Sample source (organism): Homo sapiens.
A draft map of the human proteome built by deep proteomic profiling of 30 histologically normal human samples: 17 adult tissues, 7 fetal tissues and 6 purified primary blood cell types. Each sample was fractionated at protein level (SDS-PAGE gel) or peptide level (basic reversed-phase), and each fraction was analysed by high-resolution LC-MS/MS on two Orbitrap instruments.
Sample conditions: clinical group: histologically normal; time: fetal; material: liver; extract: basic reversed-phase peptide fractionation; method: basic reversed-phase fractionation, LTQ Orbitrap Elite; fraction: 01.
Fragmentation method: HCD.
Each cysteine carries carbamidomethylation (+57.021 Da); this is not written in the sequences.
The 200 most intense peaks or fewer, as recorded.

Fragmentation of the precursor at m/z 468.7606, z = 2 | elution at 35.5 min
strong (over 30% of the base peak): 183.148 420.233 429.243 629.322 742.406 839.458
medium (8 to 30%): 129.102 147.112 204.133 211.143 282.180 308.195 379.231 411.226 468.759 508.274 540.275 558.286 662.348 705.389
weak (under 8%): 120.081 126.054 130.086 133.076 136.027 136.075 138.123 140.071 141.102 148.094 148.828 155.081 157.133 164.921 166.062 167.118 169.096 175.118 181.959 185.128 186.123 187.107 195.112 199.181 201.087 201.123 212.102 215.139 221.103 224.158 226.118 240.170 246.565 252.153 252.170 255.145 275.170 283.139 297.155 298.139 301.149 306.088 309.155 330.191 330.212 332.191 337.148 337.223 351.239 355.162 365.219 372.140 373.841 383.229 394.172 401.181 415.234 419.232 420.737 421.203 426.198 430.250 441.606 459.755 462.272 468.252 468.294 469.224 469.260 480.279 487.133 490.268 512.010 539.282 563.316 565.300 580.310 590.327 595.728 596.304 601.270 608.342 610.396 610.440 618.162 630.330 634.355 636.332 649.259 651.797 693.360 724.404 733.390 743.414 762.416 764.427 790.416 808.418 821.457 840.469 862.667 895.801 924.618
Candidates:
#1 PPLAEPGAGK, 0.99
Calculated mass: 935.5076 Da
Protein: Dihydrolipoyllysine-residue succinyltransferase component of 2-oxoglutarate dehydrogenase complex, mitochondrial (DLST, P36957)
Organism: Homo sapiens
Neutral mass: 935.507 Da
Order not fixed by the main ion series: none
Fragment ions:
* 129.102 = y1-H2O
* 130.086 = y1-NH3
* 147.112 = y1
* 155.081 = int. PG
* 157.133 = int. LA-CO
* 167.118 = a2
* 183.148 = int. PL-CO
* 185.128 = int. LA
* 186.123 = y2-H2O
* 187.107 = y2-NH3
* 195.112 = b2
* 201.087 = int. AE
* 204.133 = y2
* 211.143 = int. PL
* 226.118 = int. PGA
* 275.170 = y3
* 282.180 = int. PLA
* 283.139 = int. PGAG
* 298.139 = int. AEP
* 308.195 = b3
* 332.191 = y4
* 351.239 = a4
* 355.162 = int. AEPG
* 379.231 = b4
* 411.226 = y9-H2O^2
* 420.233 = y9^2
* 420.737 = y9^2+i
* 429.243 = y5
* 430.250 = y5+i
* 459.755 = p-H2O^2
* 468.759 = p^2
* 469.260 = p^2+i
* 480.279 = a5
* 490.268 = b5-H2O
* 508.274 = b5
* 540.275 = y6-H2O
* 558.286 = y6
* 629.322 = y7
* 630.330 = y7+i
* 634.355 = a7
* 662.348 = b7
* 705.389 = a8
* 733.390 = b8
* 742.406 = y8
* 743.414 = y8+i
* 839.458 = y9
* 840.469 = y9+i